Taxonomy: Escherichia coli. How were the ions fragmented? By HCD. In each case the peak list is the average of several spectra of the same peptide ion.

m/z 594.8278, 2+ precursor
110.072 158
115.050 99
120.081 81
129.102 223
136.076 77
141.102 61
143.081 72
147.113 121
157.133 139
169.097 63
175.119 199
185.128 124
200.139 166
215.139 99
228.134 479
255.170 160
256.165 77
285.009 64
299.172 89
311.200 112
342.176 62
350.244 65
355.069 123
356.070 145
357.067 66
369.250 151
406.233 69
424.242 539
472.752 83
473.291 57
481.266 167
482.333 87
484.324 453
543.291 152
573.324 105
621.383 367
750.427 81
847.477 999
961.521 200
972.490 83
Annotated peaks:
y1: 175.12
y4: 484.32
y5: 621.38
y6: 750.43
y7: 847.48
y7++: 424.24
y8: 961.52
y8++: 481.27
b1: 115.05
b2: 228.13
b3: 342.18
y8-NH3++: 472.75
a2: 200.14
imm(H): 110.07
Putative peptide: [+43.0058]-ALNPEHPVIR (99%)
Share of listed intensity explained: 60%; Bonds covered: 7 of 9; Protein: Probable pyruvate-flavodoxin oxidoreductase (ydbK, P52647); Location: 203-212; Stretches of unproven order: P7-I9